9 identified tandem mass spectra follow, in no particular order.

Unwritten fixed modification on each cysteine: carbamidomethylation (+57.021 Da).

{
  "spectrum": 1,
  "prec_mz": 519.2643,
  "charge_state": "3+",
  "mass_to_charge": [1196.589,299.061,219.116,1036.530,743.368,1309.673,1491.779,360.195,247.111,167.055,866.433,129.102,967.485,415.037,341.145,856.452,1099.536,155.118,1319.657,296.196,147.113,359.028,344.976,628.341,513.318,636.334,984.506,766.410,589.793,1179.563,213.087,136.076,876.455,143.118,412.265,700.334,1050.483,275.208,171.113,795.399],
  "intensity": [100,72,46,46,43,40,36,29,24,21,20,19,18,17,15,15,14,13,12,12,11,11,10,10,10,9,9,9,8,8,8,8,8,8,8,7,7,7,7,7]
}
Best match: M(+15.99)VLPDQIDDTHKK, probability 99%
Chemical formula: C66H110N18O23S; Precursor mass error: -0.1 ppm; Matched intensity: 61%; Bonds covered: 11 of 12; Precursor neutral mass: 1554.771 Da; Residues whose order the peaks leave open: M1-V2
Peak annotations: 147.113 -> y1, 275.208 -> y2, 412.265 -> y3, 513.318 -> y4, 628.341 -> y5, 743.368 -> y6, 856.452 -> y7, 984.506 -> y8, 1099.536 -> y9, 1196.589 -> y10, 1309.673 -> y11, 247.111 -> b2, 360.195 -> b3, 700.334 -> b6, 129.102 -> y1-H2O, 967.485 -> y8-NH3, 1179.563 -> y10-NH3, 589.793 -> y10-H2O(2+), 296.196 -> b3-CH4SO, 636.334 -> b6-CH4SO, 795.399 -> b7-H2O, 219.116 -> a2, 213.087 -> internal PD, 341.145 -> internal PDQ

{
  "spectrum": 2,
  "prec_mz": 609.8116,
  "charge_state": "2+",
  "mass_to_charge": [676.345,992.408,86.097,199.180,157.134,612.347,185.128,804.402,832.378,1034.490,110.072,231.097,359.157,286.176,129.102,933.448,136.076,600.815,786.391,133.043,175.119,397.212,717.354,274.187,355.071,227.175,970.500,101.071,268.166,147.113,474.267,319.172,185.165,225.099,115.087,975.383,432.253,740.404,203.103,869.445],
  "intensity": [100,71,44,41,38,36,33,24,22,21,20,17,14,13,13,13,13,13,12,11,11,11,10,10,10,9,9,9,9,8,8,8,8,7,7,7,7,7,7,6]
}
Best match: ALTEQPM(+15.99)LSGR, probability 99%
Chemical formula: C50H87N15O18S; Precursor mass error: +1.0 ppm; Matched intensity: 61%; Bonds covered: 7 of 10; Precursor neutral mass: 1217.609 Da; Residues whose order the peaks leave open: A1-L2, P6-M7, S9-G10
Peak annotations: 175.119 -> y1, 319.172 -> y3, 432.253 -> y4, 676.345 -> y6, 804.402 -> y7, 933.448 -> y8, 1034.490 -> y9, 185.128 -> b2, 286.176 -> b3, 612.347 -> y6-CH4SO, 740.404 -> y7-CH4SO, 786.391 -> y7-H2O, 869.445 -> y8-CH4SO, 970.500 -> y9-CH4SO, 268.166 -> b3-H2O, 397.212 -> b4-H2O, 157.134 -> a2, 203.103 -> internal TE-CO, 231.097 -> internal TE, 359.157 -> internal TEQ, 86.097 -> Imm-L/I, 101.071 -> Imm-Q

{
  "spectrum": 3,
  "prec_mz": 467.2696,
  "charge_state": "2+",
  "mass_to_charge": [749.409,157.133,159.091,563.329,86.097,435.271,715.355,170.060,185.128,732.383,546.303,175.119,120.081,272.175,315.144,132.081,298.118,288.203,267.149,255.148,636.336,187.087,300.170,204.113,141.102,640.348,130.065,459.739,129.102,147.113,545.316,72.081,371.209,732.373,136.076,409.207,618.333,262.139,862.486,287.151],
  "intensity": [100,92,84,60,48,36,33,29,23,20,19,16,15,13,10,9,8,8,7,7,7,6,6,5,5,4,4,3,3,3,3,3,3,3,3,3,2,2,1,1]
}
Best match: ALWQFIR, probability 99%
Chemical formula: C46H68N12O9; Precursor mass error: +1.5 ppm; Matched intensity: 79%; Bonds covered: 6 of 6; Precursor neutral mass: 932.525 Da; Residues whose order the peaks leave open: none
Peak annotations: 175.119 -> y1, 288.203 -> y2, 435.271 -> y3, 563.329 -> y4, 749.409 -> y5, 862.486 -> y6, 185.128 -> b2, 371.209 -> b3, 545.316 -> y4-H2O, 546.303 -> y4-NH3, 732.383 -> y5-NH3, 157.133 -> a2, 272.175 -> internal LW-CO, 287.151 -> internal WQ-CO, 300.170 -> internal LW, 315.144 -> internal WQ, 86.097 -> Imm-L/I, 120.081 -> Imm-F, 159.091 -> Imm-W

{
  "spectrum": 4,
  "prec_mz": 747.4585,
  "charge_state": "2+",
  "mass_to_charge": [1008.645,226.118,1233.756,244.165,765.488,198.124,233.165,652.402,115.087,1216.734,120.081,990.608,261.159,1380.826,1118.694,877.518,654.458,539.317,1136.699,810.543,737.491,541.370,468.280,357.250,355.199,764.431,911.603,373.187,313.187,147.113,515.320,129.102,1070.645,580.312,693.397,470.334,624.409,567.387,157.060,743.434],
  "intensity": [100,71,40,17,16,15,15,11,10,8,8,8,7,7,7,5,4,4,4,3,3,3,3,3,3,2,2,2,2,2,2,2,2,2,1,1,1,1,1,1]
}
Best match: IFPQPTGVLALLPK, probability 99%
Chemical formula: C73H120N16O17; Precursor mass error: +0.5 ppm; Matched intensity: 83%; Bonds covered: 11 of 13; Precursor neutral mass: 1492.902 Da; Residues whose order the peaks leave open: P5-T6, G7-V8
Peak annotations: 147.113 -> y1, 244.165 -> y2, 357.250 -> y3, 470.334 -> y4, 541.370 -> y5, 654.458 -> y6, 810.543 -> y8, 1008.645 -> y10, 1136.699 -> y11, 1233.756 -> y12, 1380.826 -> y13, 261.159 -> b2, 129.102 -> y1-H2O, 1118.694 -> y11-H2O, 1216.734 -> y12-NH3, 233.165 -> a2, 198.124 -> internal PQ-CO, 226.118 -> internal PQ, 355.199 -> internal PTGV, 373.187 -> internal FPQ, 468.280 -> internal PTGVL, 539.317 -> internal PTGVLA, 580.312 -> internal PQPTGV, 120.081 -> Imm-F

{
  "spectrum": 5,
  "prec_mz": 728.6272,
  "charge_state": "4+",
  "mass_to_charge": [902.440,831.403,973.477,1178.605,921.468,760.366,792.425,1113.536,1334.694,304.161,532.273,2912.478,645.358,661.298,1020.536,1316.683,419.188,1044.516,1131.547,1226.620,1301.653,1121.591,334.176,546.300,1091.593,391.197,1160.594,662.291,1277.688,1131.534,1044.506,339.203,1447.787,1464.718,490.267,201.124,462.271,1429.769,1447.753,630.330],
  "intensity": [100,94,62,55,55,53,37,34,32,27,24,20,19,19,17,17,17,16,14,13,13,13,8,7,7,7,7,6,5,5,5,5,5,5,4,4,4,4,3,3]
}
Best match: KAM(+15.99)GDAAVAAAASIGYIGVGTVEFLLDER, probability 99%
Chemical formula: C128H207N33O42S; Precursor mass error: -0.0 ppm; Matched intensity: 91%; Bonds covered: 19 of 28; Precursor neutral mass: 2910.480 Da; Residues whose order the peaks leave open: K1-A7, I14-G15, G18-V19, E28-R29
Peak annotations: 304.161 -> y2, 419.188 -> y3, 532.273 -> y4, 645.358 -> y5, 792.425 -> y6, 921.468 -> y7, 1020.536 -> y8, 1121.591 -> y9, 1178.605 -> y10, 1334.694 -> y12, 1447.787 -> y13, 661.298 -> b7, 760.366 -> b8, 831.403 -> b9, 902.440 -> b10, 973.477 -> b11, 1044.516 -> b12, 1131.547 -> b13, 1301.653 -> b15, 1464.718 -> b16, 1160.594 -> y10-H2O, 630.330 -> y11-H2O(2+), 1316.683 -> y12-H2O, 1429.769 -> y13-H2O, 1113.536 -> b13-H2O, 1226.620 -> b14-H2O, 201.124 -> internal SI, 334.176 -> internal IGY, 391.197 -> internal GYIG

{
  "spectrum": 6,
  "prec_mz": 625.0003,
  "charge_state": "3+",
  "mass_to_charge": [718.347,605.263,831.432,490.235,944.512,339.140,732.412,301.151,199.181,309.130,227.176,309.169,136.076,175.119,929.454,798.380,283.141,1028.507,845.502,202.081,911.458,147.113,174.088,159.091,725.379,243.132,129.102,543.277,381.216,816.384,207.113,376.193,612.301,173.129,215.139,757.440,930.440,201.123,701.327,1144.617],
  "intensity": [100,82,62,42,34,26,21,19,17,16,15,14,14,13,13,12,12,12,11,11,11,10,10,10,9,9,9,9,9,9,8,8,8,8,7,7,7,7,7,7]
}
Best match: NSVLEWSILLIDNSNR, probability 99%
Chemical formula: C82H133N23O27; Precursor mass error: +2.6 ppm; Matched intensity: 73%; Bonds covered: 12 of 15; Precursor neutral mass: 1871.979 Da; Residues whose order the peaks leave open: N1-S2, L4-E5, S14-N15
Peak annotations: 175.119 -> y1, 376.193 -> y3, 490.235 -> y4, 605.263 -> y5, 718.347 -> y6, 831.432 -> y7, 944.512 -> y8, 1144.617 -> y10, 202.081 -> b2, 301.151 -> b3, 543.277 -> b5, 816.384 -> b7, 701.327 -> y6-NH3, 283.141 -> b3-H2O, 798.380 -> b7-H2O, 911.458 -> b8-H2O, 174.088 -> a2, 173.129 -> internal SI-CO, 199.181 -> internal IL-CO, 201.123 -> internal SI, 215.139 -> internal LE-CO, 227.176 -> internal IL, 243.132 -> internal LE, 159.091 -> Imm-W

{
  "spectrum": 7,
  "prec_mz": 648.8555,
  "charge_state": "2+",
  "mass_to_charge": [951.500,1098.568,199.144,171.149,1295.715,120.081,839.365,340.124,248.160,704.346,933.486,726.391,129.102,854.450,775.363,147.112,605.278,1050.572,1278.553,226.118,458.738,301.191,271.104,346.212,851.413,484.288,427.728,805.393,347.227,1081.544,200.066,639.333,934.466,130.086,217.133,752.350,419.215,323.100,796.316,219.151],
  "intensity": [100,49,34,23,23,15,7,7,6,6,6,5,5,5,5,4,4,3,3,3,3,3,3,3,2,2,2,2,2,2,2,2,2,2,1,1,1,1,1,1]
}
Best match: VVFPQNQHVTK, probability 99%
Chemical formula: C59H93N17O16; Precursor mass error: -1.7 ppm; Matched intensity: 80%; Bonds covered: 8 of 10; Precursor neutral mass: 1295.696 Da; Residues whose order the peaks leave open: N6-Q7
Peak annotations: 147.112 -> y1, 248.160 -> y2, 347.227 -> y3, 484.288 -> y4, 726.391 -> y6, 854.450 -> y7, 427.728 -> y7(2+), 951.500 -> y8, 1098.568 -> y9, 199.144 -> b2, 346.212 -> b3, 129.102 -> y1-H2O, 130.086 -> y1-NH3, 419.215 -> y7-NH3(2+), 933.486 -> y8-H2O, 934.466 -> y8-NH3, 1081.544 -> y9-NH3, 171.149 -> a2, 226.118 -> internal PQ, 605.278 -> internal PQNQH, 704.346 -> internal PQNQHV, 120.081 -> Imm-F

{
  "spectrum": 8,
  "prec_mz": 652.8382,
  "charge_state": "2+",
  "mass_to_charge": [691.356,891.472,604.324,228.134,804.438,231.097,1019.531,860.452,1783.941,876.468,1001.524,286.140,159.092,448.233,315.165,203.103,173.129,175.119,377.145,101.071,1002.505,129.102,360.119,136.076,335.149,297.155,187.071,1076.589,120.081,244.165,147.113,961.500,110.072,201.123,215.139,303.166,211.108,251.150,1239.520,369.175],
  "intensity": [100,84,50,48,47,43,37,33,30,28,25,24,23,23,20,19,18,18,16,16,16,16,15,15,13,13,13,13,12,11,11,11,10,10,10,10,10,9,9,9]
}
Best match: ADVQSLSGVLCR, probability 99%
Chemical formula: C53H93N17O19S; Precursor mass error: +4.9 ppm; Matched intensity: 61%; Bonds covered: 9 of 11; Precursor neutral mass: 1303.662 Da; Residues whose order the peaks leave open: A1-D2, G8-V9
Peak annotations: 175.119 -> y1, 335.149 -> y2, 448.233 -> y3, 604.324 -> y5, 691.356 -> y6, 804.438 -> y7, 891.472 -> y8, 1019.531 -> y9, 187.071 -> b2, 286.140 -> b3, 1001.524 -> y9-H2O, 1002.505 -> y9-NH3, 173.129 -> internal SL-CO, 201.123 -> internal SL, 228.134 -> internal VQ, 297.155 -> internal VQS-H2O, 315.165 -> internal VQS, 101.071 -> Imm-Q

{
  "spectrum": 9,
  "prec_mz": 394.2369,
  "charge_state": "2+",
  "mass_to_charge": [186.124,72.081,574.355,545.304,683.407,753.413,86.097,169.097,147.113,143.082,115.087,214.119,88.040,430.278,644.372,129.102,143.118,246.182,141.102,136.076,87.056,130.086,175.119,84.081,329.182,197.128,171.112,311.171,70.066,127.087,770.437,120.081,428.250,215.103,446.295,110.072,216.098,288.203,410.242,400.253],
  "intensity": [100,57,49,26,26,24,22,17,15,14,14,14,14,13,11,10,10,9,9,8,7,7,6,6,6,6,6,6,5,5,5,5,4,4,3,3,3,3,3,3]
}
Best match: NVGASLVK, probability 95%
Chemical formula: C34H62N10O11; Precursor mass error: -0.9 ppm; Matched intensity: 55%; Bonds covered: 4 of 7; Precursor neutral mass: 786.459 Da; Residues whose order the peaks leave open: N1-V2, G3-A4, S5-L6
Peak annotations: 147.113 -> y1, 246.182 -> y2, 446.295 -> y4, 574.355 -> y6, 214.119 -> b2, 129.102 -> y1-H2O, 130.086 -> y1-NH3, 87.056 -> a1, 186.124 -> a2, 216.098 -> internal GAS, 329.182 -> internal GASL, 72.081 -> Imm-V, 84.081 -> Imm-K-NH3, 86.097 -> Imm-L/I

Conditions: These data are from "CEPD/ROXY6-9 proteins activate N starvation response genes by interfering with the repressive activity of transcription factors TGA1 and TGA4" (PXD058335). The biological material was derived from Arabidopsis thaliana. Protein digestion was performed with trypsin. What were the spectra measured on? Q Exactive HF. Peaks come from MaxQuant's processed lists, in which most multiply charged fragments are given as 1+.